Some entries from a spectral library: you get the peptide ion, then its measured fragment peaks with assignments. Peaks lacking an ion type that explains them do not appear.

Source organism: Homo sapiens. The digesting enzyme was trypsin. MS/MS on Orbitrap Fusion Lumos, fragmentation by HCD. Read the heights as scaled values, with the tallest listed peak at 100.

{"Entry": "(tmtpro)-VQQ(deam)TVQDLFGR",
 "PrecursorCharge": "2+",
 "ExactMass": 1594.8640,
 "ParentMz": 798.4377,
 "peaks": [[1192.595, 49, "y10+"], [1175.571, 13, "y10-NH3+"], [1104.586, 35, "b7+"], [1064.536, 18, "y9+"], [935.494, 25, "y8+"], [861.500, 19, "b5+"], [789.435, 15, "p-H2O++"], [762.431, 19, "b4+"], [661.384, 15, "b3+"], [607.320, 11, "y5+"], [492.292, 100, "y4+"], [404.283, 43, "b1+"], [376.288, 22, "a1+"], [362.182, 11, "y3-NH3+"], [305.214, 20, "whole tag"], [175.119, 19, "y1+"]]}
Posterior probability: 98%

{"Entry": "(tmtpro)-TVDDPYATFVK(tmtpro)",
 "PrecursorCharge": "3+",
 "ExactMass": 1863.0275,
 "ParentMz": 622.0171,
 "peaks": [[1167.584, 1, "b8+"], [1149.573, 8, "b8-H2O+"], [1066.537, 3, "b7+"], [995.500, 10, "b6+"], [967.505, 3, "a6+"], [869.541, 5, "y5+"], [851.530, 3, "y5-H2O+"], [832.437, 12, "b5+"], [798.504, 10, "y4+"], [735.384, 100, "b4+"], [717.374, 7, "b4-H2O+"], [697.457, 15, "y3+"], [620.357, 13, "b3+"], [550.388, 49, "y2+"], [505.330, 7, "b2+"], [451.320, 50, "y1+"], [406.262, 6, "b1+"], [332.160, 2, "int PYA"], [330.129, 1, "int VDD"], [305.214, 3, "whole tag"], [261.123, 2, "int PY"], [249.123, 2, "int TF"], [233.128, 7, "int PY-CO"], [231.112, 1, "int TF-H2O"], [231.060, 2, "int DD"], [221.128, 9, "int TF-CO"], [136.075, 10, "immonium Y"], [120.081, 16, "immonium F"]]}
Posterior probability: 99%